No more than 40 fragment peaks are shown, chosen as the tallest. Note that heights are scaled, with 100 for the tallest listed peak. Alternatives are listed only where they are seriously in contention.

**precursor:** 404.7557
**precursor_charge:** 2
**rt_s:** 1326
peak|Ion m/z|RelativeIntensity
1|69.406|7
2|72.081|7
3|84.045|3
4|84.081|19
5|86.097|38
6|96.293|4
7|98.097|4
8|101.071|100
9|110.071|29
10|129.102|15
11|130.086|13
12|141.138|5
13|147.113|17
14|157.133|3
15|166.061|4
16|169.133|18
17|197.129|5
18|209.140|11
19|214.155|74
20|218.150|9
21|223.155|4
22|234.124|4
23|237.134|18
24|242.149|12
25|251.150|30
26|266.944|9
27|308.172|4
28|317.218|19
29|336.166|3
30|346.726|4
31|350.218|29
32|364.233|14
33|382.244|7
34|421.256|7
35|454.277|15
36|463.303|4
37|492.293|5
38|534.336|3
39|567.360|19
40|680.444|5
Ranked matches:
1. [Carbamidomethyl]-ALLHVAK (85%)
Modifications: carbamidomethylation on the N-terminus | Chemical formula: C37H65N11O9 | Calculated monoisotopic mass: 807.4967 Da | Cleavages seen: 6 of 6 | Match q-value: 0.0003 | Organism: Escherichia coli | Measured neutral mass: 807.497 Da
What each peak is:
72.081	imm(V)
84.081	imm(K-NH3)
86.097	imm(L/I)
101.071	a1
110.071	imm(H)
129.102	y1-H2O
130.086	y1-NH3
147.113	y1
209.140	internal-HV-CO
214.155	a2
218.150	y2
223.155	internal-LH-CO
237.134	internal-HV
242.149	b2
251.150	internal-LH
308.172	internal-HVA
317.218	y3
350.218	internal-LHV
364.233	internal-LLH
421.256	internal-LHVA
454.277	y4
463.303	internal-LLHV
492.293	b4
567.360	y5
680.444	y6

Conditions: Taxonomy: Escherichia coli. The digestion used trypsin. Run on Q Exactive, fragmented with HCD.